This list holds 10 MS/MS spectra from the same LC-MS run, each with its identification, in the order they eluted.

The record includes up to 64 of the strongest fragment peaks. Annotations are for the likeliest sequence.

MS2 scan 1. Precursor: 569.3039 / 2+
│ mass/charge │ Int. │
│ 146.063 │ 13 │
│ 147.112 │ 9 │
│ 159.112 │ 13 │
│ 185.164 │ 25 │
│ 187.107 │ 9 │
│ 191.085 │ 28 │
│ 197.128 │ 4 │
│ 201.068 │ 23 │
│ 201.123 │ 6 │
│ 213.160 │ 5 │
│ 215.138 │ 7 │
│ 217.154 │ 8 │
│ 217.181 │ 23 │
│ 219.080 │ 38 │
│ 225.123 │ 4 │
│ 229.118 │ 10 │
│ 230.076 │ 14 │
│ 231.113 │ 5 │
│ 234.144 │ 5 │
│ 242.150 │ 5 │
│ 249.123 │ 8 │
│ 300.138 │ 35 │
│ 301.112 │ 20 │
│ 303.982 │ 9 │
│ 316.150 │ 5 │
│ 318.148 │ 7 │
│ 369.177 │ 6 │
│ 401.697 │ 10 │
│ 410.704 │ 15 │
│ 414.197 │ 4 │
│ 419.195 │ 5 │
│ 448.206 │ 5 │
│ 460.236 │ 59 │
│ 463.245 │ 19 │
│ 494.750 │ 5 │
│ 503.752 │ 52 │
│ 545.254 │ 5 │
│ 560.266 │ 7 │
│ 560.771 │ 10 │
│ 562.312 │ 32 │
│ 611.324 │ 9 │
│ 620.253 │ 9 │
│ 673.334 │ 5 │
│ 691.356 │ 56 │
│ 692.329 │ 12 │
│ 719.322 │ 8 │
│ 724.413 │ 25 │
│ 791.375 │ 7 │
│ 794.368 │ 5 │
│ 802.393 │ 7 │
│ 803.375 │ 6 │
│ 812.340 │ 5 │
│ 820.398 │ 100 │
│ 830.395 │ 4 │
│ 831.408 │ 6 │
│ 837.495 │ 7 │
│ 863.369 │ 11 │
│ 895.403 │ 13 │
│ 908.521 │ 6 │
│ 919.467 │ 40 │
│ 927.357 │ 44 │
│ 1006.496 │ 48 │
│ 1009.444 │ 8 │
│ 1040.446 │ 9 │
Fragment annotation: 724.41 y7; 301.11 b3; 230.08 b2; 611.32 y6; 147.11 y1; 837.50 y8; 908.52 y9; 201.12 y2-NH3; 414.20 b4
Peptide call: DNALIQHAGAK (very likely)
Mods: none
Calculated mass: 1136.5938 Da
Share of listed intensity explained: 10%
Order not shown by the fragments: D1-N2, Q6-A10

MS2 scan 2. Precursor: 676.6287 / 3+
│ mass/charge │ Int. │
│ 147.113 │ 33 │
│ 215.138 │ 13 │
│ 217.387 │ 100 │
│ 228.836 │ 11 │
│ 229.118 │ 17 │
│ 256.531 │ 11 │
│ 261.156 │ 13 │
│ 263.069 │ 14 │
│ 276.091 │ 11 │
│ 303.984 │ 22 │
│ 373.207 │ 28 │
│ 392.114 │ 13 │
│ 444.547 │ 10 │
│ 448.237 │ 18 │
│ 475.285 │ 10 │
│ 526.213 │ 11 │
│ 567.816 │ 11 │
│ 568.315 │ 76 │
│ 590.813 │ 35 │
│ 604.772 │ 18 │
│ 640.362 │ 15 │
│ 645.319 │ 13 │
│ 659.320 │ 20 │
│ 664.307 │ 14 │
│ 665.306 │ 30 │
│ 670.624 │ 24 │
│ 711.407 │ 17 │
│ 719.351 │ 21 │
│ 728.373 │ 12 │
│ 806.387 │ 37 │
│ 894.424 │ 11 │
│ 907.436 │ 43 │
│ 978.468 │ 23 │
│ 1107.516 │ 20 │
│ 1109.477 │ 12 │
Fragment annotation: 907.44 y8; 806.39 y7; 147.11 y1; 670.62 precursor-H2O+++; 978.47 y9; 719.35 y6; 1107.52 y10; 263.07 b2; 392.11 b3; 475.29 y4
Peptide call: DM(ox)ETAQTQEATSEDSQLK (near certain)
Mods: oxidation on M2
Calculated mass: 2026.8637 Da
Share of listed intensity explained: 30%
Order not shown by the fragments: D1-M2, T4-Q8, E13-D14, S15-L17

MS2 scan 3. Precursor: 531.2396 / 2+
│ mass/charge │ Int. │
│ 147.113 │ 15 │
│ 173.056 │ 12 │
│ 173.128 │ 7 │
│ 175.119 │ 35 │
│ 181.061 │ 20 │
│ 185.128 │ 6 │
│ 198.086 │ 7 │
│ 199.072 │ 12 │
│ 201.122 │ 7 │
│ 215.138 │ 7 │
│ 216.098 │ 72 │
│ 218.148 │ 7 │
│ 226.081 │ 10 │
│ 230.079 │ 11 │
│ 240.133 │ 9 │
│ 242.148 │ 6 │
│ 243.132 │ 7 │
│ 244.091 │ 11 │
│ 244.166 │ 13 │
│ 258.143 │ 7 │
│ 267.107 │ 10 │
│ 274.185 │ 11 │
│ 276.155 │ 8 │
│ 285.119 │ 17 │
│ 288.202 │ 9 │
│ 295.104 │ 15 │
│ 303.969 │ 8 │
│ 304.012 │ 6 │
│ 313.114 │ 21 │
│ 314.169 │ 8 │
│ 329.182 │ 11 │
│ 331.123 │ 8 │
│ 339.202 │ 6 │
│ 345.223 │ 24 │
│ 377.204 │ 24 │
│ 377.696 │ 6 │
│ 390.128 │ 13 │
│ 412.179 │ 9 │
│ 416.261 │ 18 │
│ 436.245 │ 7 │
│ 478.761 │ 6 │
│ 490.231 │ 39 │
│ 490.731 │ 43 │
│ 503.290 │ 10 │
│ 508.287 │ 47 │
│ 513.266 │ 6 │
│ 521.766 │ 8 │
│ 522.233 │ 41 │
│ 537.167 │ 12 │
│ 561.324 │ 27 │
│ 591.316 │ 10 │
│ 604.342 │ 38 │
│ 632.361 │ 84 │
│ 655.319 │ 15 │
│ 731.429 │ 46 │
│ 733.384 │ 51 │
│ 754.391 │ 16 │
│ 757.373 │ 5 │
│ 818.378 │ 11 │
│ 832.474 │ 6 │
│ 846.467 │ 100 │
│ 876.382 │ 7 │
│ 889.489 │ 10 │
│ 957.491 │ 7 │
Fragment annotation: 216.10 a2; 508.29 y4; 522.23 precursor-H2O++; 175.12 y1; 345.22 y3; 655.32 y5; 390.13 b3-NH3; 537.17 b4-NH3; 818.38 y6; 244.09 b2; 274.19 y2; 226.08 b2-H2O
Peptide call: QDYM(ox)YAVR (near certain)
Mods: oxidation on M4
Calculated mass: 1060.4648 Da
Share of listed intensity explained: 26%
Order not shown by the fragments: Q1-D2

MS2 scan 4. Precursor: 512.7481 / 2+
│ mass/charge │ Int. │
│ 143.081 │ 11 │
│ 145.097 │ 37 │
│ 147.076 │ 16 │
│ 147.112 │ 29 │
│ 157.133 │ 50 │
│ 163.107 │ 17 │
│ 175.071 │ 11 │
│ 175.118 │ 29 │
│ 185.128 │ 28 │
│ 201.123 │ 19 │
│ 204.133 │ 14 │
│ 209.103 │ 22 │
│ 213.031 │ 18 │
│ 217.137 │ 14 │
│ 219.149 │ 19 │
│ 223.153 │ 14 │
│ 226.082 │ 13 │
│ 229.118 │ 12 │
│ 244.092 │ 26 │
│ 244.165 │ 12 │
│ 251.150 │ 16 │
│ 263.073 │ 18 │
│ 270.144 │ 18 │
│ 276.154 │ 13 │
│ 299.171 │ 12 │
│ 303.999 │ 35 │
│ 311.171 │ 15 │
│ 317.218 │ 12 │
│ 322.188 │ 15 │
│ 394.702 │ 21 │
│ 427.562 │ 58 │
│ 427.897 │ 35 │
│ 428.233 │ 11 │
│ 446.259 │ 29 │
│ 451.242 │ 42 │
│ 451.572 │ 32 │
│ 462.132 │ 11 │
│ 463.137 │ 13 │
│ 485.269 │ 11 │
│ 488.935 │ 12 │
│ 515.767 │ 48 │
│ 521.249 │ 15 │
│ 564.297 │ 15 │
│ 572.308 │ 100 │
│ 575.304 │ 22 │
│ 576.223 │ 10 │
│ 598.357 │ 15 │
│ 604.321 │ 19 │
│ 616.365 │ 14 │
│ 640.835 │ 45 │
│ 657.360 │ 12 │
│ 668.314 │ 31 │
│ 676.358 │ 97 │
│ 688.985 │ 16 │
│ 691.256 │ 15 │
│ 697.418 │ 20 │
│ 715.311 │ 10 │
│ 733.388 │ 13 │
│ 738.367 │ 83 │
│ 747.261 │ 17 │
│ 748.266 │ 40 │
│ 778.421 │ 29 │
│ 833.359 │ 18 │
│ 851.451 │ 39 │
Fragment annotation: 668.31 y5; 175.12 y1; 244.09 b2; 604.32 y5-CH4SO; 833.36 b7-NH3; 521.25 y4; 226.08 b2-H2O
Peptide call: ENIFQM(ox)AR (very likely)
Mods: oxidation on M6
Calculated mass: 1023.4808 Da
Share of listed intensity explained: 10%
Order not shown by the fragments: E1-N2, Q5-A7

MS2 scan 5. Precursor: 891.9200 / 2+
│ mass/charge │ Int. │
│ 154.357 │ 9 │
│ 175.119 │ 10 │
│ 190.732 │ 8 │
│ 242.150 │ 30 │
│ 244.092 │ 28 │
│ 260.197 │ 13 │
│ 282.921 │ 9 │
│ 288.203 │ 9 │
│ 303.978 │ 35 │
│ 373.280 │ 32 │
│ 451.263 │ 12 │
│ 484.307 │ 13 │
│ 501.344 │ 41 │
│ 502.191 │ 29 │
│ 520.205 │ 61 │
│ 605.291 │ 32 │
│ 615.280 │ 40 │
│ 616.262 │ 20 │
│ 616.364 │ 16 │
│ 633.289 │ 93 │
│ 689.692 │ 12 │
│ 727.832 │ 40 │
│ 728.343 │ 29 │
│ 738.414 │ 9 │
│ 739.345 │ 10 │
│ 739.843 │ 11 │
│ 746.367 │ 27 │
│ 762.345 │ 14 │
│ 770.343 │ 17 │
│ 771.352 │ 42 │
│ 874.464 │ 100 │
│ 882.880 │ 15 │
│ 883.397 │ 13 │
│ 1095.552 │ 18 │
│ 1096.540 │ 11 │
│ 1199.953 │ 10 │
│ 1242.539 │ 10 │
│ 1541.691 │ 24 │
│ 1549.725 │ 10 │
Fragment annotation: 771.35 y14++; 727.83 y13++; 242.15 b2; 1541.69 y14; 1095.55 y10; 762.35 y14-H2O++; 451.26 y3; 739.84 y14-CH4SO++ 13C; 739.35 y14-CH4SO++; 175.12 y1; 288.20 y2; 738.41 y6
Peptide call: LQSPDM(ox)GGNESSIYLR (very likely)
Mods: oxidation on M6
Calculated mass: 1781.8254 Da
Share of listed intensity explained: 24%
Order not shown by the fragments: L1-Q2, P4-M6, G7-E10, S11-I13

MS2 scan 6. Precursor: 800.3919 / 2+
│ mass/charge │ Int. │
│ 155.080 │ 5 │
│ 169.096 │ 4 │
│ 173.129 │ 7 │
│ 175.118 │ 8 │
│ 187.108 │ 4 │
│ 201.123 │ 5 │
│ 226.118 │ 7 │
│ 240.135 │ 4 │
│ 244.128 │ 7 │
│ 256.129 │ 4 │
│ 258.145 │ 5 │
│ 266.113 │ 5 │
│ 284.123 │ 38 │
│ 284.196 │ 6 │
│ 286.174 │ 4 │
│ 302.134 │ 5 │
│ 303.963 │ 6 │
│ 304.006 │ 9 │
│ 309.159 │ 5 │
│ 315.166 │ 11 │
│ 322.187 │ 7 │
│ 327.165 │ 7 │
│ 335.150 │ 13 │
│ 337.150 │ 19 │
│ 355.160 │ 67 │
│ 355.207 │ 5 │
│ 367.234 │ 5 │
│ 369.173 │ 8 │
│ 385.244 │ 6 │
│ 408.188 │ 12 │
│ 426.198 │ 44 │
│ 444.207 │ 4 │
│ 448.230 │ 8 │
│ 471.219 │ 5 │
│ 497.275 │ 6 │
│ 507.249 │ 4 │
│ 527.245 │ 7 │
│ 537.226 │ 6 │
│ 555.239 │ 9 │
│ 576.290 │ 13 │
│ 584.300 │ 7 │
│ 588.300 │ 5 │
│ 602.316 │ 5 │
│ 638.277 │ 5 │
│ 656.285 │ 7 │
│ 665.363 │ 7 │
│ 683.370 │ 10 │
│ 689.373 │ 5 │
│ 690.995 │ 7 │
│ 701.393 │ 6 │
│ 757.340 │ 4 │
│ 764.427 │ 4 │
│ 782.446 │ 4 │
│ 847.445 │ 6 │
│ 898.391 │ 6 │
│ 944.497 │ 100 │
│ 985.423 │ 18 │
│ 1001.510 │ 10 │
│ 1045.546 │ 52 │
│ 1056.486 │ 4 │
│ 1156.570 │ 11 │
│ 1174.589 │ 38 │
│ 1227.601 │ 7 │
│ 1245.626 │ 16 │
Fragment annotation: 944.50 y8; 355.16 b4; 1045.55 y9; 426.20 b5; 284.12 b3; 1174.59 y10; 337.15 b4-H2O; 1245.63 y11; 576.29 y4; 335.15 y2; 408.19 b5-H2O; 1156.57 y10-H2O; 555.24 b6; 175.12 y1; 448.23 y3; 369.17 int PAAE; 1227.60 y11-H2O; 327.17 a4; 226.12 int GPA; 656.29 b7; 527.25 a6; 847.45 y7; 537.23 b6-H2O; 638.28 b7-H2O; 689.37 y5; 266.11 b3-H2O; 155.08 int GP; 302.13 int AET; 240.14 int PAA; 169.10 int PA; 256.13 a3
Peptide call: (ac)-SGPAAETPSAIQIC(cam)R (near certain)
Mods: acetylation on the N-terminus and carbamidomethylation on C14
Calculated mass: 1598.7723 Da
Share of listed intensity explained: 72%
Order not shown by the fragments: S1-P3, S9-A10

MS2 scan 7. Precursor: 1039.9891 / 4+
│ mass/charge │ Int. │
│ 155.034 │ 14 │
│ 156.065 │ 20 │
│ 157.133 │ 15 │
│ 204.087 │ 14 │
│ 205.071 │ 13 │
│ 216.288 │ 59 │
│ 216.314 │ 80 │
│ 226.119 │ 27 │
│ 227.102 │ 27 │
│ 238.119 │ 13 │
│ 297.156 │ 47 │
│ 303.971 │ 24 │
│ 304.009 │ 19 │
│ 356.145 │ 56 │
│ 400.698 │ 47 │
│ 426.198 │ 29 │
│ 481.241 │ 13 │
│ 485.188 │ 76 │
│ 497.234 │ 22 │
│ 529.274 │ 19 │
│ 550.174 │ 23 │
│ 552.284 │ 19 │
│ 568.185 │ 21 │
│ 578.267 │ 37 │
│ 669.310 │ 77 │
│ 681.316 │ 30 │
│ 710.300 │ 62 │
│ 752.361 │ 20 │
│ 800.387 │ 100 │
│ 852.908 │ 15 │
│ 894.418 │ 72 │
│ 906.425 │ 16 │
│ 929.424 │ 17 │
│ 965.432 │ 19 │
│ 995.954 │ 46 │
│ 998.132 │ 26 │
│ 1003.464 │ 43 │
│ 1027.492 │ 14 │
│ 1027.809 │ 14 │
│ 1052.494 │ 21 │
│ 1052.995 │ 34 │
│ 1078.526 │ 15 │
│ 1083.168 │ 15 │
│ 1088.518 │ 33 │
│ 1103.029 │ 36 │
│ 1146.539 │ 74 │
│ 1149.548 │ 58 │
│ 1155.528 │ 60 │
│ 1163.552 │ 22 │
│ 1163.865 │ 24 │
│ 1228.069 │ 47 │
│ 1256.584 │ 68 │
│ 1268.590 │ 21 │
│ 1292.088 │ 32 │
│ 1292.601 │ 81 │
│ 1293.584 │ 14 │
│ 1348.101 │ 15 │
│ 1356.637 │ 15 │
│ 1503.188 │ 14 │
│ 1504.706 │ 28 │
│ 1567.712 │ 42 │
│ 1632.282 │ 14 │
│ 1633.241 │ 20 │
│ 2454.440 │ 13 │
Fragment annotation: 800.39 y7; 1292.60 y36+++; 669.31 b6; 485.19 int PEEE; 1146.54 y21++; 894.42 b8; 1256.58 y23++; 710.30 int PEEEPQ; 1155.53 y10; 1149.55 b11; 356.15 int PEE; 400.70 y7++; 1228.07 y22++; 297.16 int PAQ; 995.95 y18++; 1003.46 y28+++; 1567.71 y14; 578.27 y10++; 1103.03 y20++; 1053.00 y19++ 13C; 1088.52 y31+++; 1292.09 y24++; 426.20 int PAQE; 1504.71 y28++; 227.10 int PE; 226.12 int PQ; 497.23 int PAQEA; 1163.55 y33+++; 1268.59 y11; 1052.49 y19++; 529.27 y4; 929.42 y8; 157.13 a2; 1356.64 y25++; 1348.10 y25-NH3++; 852.91 y15++; 1078.53 b10; 1632.28 y31++; 481.24 int PQPSA
Peptide call: ALPEEEPQPSAPAQEAGYSTLAQSHPSDLPEEPSSPQER (near certain)
Mods: none
Calculated mass: 4155.9145 Da
Share of listed intensity explained: 74%
Order not shown by the fragments: A1-P3, P7-Q8, P9-S10, P12-Q14, A22-S24, P26-D28, P30-E31, P33-S35, P36-R39

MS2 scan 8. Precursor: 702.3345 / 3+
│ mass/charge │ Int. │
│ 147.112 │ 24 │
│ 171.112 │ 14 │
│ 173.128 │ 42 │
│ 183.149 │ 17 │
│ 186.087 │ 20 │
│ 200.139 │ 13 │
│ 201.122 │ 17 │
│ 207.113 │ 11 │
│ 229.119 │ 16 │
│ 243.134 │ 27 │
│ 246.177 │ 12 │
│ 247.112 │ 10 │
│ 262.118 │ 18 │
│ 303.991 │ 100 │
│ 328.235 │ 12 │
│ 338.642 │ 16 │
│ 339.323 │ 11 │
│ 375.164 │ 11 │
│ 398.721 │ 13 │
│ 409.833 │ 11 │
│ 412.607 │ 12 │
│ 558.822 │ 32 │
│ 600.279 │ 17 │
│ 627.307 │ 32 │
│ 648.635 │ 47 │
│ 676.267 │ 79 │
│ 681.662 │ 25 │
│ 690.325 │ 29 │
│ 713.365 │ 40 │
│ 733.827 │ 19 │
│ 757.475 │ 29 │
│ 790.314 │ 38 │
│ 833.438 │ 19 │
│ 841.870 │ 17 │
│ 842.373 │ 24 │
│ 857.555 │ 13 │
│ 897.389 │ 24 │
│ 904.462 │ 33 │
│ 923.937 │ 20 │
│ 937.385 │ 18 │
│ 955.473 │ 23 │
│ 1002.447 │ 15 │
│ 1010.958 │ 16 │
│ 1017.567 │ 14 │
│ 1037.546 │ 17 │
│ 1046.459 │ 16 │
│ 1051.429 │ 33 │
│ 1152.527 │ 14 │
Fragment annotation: 676.27 y5; 713.37 b6; 790.31 y6; 1051.43 y8; 955.47 b8; 937.39 y7; 600.28 b5; 1037.55 b9-NH3; 338.64 y5++; 375.16 b3; 247.11 b2
Peptide call: VM(ox)QPQILEVNFNPDC(cam)ER (near certain)
Mods: oxidation on M2 and carbamidomethylation on C15
Calculated mass: 2103.9718 Da
Share of listed intensity explained: 27%
Order not shown by the fragments: V1-M2, P4-Q5, L7-E8, P13-R17

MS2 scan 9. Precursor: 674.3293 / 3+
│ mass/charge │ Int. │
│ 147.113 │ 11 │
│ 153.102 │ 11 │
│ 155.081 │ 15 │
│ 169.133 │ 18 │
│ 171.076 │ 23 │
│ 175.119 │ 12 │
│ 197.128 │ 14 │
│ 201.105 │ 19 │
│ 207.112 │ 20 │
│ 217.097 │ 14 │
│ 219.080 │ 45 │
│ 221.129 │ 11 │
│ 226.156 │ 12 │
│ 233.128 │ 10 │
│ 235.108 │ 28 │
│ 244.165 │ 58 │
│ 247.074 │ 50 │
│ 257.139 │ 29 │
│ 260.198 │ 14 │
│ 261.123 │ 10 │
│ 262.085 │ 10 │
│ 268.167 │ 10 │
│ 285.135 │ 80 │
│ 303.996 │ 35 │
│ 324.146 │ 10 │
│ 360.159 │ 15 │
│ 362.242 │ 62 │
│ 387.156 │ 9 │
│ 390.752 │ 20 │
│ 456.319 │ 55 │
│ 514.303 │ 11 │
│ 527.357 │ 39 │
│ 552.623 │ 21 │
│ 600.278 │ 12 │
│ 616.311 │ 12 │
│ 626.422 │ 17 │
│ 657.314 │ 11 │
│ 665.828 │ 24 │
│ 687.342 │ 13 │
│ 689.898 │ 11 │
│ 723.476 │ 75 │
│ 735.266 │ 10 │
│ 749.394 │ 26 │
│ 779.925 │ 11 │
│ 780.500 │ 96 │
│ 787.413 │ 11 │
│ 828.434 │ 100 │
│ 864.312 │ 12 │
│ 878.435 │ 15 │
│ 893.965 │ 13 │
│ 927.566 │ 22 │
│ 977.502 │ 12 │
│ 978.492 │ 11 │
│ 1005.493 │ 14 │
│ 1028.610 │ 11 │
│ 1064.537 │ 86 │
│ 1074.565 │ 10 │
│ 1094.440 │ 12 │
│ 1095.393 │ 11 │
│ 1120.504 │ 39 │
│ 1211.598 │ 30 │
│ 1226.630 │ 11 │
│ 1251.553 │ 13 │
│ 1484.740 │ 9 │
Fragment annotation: 780.50 y8; 723.48 y7; 362.24 y7++; 456.32 y4; 247.07 b2; 219.08 a2; 527.36 y5; 927.57 y9; 390.75 y8++; 626.42 y6; 360.16 b3; 260.20 y2; 864.31 b7; 1028.61 y10; 147.11 y1; 268.17 int PVA; 1484.74 y14-NH3
Peptide call: DMLC(cam)SQEETFGPVAPVIK (near certain)
Mods: carbamidomethylation on C4
Calculated mass: 2019.9645 Da
Share of listed intensity explained: 36%
Order not shown by the fragments: D1-M2, C4-E7, P15-V16
Probable co-eluting peptide: HFSVEGQLEFR (2+, m/z 674.84): 175.12 y1; 285.14 b2; 600.28 b5; 749.39 y6; 878.44 y7; 977.50 y8; 1064.54 y9; 1211.60 y10

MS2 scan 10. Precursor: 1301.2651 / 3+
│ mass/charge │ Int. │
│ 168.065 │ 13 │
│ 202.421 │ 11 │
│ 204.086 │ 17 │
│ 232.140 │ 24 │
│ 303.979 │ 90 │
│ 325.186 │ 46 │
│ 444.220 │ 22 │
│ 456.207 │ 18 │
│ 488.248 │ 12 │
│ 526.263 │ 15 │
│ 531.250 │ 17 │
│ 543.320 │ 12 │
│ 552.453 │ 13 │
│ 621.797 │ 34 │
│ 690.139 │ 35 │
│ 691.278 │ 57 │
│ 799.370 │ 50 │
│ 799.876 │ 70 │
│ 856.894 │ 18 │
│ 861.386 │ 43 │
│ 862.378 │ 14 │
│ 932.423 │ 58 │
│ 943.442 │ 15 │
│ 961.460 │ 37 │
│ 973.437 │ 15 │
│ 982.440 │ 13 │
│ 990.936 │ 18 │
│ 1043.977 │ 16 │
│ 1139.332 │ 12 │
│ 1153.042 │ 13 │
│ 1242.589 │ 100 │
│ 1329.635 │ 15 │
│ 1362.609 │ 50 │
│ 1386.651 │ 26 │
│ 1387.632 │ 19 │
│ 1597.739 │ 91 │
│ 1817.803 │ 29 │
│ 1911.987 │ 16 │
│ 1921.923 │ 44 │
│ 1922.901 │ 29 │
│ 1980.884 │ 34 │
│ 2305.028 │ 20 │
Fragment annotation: 1242.59 y13; 1597.74 y17; 799.88 y17++ 13C; 932.42 y9; 691.28 y6; 799.37 y17++; 1362.61 b13; 325.19 int PLN; 1921.92 y20; 861.39 y8; 961.46 y20++; 621.80 y13++; 1980.88 b18; 1922.90 y37++; 1817.80 b17; 1386.65 y15; 232.14 y2; 444.22 y4; 2305.03 b21; 456.21 int PTEQ; 990.94 b18++; 531.25 y5; 1329.64 y14; 982.44 b18-NH3++; 1153.04 b21++; 488.25 int YPLN
Peptide call: GLAPLHWADDDGNPTEQYPLNPNGSPGGVAGIC(cam)SPDGR (very likely)
Mods: carbamidomethylation on C33
Calculated mass: 3900.7762 Da
Share of listed intensity explained: 75%
Order not shown by the fragments: L2-N13, P14-Q17, P19-N21, P22-N23, P26-V29, G31-I32, P35-D36, G37-R38

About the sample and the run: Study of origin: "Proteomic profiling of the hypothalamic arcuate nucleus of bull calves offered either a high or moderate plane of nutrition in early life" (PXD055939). Sample species: Bos taurus. Sample details: material: hypothalamic arcuate nucleus. Digested with trypsin. Fragmentation was carried out by HCD, with Q Exactive HF as the instrument.